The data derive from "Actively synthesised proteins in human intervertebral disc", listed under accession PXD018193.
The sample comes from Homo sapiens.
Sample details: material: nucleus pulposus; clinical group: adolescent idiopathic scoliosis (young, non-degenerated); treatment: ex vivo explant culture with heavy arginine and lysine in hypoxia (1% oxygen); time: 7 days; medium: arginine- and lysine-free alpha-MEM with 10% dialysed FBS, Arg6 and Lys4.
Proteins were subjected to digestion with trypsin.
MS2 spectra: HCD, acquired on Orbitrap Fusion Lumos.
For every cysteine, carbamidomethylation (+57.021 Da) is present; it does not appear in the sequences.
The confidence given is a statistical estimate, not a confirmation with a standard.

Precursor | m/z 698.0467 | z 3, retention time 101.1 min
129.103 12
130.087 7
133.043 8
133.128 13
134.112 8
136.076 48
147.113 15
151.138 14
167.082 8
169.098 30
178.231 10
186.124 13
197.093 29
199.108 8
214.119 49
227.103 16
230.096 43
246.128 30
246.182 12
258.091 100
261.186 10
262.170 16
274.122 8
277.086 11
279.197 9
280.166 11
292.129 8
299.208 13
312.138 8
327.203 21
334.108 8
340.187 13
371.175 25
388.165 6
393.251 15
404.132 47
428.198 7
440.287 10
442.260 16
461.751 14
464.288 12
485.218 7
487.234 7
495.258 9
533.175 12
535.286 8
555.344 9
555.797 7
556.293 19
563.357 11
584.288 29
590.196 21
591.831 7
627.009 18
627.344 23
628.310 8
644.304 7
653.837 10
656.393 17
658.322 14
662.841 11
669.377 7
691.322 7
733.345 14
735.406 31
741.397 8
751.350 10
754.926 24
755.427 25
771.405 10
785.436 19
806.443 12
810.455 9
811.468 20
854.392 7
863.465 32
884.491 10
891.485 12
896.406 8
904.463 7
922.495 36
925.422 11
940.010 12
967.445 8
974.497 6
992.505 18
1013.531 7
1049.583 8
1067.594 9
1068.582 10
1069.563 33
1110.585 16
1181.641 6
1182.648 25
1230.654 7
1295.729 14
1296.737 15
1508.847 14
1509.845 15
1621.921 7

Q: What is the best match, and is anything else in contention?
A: VNPCIGGVILFHETLYQK(+4.03) (99%)

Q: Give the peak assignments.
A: immonium C(cam) = 133.043, y1-H2O = 133.128, y1-NH3 = 134.112, immonium Y = 136.076, y1 = 151.138, a2 = 186.124, b2-NH3 = 197.093, b2 = 214.119, y2-H2O = 261.186, y2-NH3 = 262.170, y2 = 279.197, int. IGGV = 327.203, int. PCI = 371.175, int. CIGG = 388.165, int. PCIG = 428.198, y3 = 442.260, y7²⁺ = 461.751, int. NPCI = 485.218, y8²⁺ = 535.286, y4 = 555.344, a5 = 556.293, b5 = 584.288, y9²⁺ = 591.831, y16³⁺ = 627.009, y16³⁺ iso1 = 627.344, y5 = 656.393, y13²⁺ = 754.926, y13²⁺ iso1 = 755.427, y6 = 785.436, y14²⁺ = 811.468, y15²⁺ = 891.485, y7 = 922.495, y16²⁺ = 940.010, y8 = 1069.563, y9 = 1182.648, y10 = 1295.729, y10 iso1 = 1296.737, y13 = 1508.847, y13 iso1 = 1509.845, y14 = 1621.921